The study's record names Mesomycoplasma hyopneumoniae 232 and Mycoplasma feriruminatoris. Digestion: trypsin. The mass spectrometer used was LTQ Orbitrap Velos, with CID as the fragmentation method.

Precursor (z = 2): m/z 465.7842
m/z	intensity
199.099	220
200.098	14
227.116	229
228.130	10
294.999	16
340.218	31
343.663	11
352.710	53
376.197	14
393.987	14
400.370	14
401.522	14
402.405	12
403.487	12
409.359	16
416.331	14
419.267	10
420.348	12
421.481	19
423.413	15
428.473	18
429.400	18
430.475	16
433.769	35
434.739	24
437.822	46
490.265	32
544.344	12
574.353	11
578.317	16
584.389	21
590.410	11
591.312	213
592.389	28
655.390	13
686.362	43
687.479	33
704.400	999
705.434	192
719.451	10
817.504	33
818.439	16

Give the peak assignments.
490.265 -> y4 | 591.312 -> y5 +T | 704.400 -> y6 +I | 352.710 -> y6^2 | 817.504 -> y7 +I

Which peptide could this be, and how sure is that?
IIITNTQK, probability 99%

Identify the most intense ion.
You are looking at y6 at m/z 704.400, which corresponds to the last 6 residues (ITNTQK), charge 1+.

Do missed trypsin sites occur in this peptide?
The peptide contains none.

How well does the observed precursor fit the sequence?
Calc. m/z 465.7846, error -0.8 ppm.